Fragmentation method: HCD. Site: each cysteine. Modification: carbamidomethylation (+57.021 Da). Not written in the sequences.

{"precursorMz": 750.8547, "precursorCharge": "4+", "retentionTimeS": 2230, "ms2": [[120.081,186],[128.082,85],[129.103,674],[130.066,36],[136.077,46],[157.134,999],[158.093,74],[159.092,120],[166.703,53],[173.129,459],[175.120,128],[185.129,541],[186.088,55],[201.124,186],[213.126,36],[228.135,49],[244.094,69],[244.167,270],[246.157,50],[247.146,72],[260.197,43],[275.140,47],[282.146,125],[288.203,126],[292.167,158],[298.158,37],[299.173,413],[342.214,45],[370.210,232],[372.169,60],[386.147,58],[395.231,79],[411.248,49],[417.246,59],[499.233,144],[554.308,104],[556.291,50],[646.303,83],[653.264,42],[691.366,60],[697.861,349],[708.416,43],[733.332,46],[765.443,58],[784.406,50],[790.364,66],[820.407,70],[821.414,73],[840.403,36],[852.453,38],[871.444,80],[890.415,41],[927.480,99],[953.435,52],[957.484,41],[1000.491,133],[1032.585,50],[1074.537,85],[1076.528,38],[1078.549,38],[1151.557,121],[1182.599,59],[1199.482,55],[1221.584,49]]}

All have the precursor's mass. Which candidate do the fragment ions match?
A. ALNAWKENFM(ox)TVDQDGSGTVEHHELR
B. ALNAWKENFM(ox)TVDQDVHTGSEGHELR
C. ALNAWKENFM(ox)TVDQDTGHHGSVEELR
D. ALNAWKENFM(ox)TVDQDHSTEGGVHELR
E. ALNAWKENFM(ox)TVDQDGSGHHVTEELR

Answer: A

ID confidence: 99%
Labelled peaks:
mz,ion
175.120,y1
288.203,y2
417.246,y3
554.308,y4
691.366,y5
820.407,y6
790.364,y14^2
185.129,b2
299.173,b3
370.210,b4
556.291,b5
927.480,b8
1074.537,b9
1221.584,b10
890.415,b15^2
158.093,y1-NH3
282.146,b3-NH3
953.435,b17-H2O^2
157.134,a2
342.214,a4
173.129,int TV-CO
186.088,int NA
201.124,int TV
228.135,int LN
244.094,int EN
372.169,int NAW
120.081,F immonium
159.092,W immonium
821.414,y6 isotope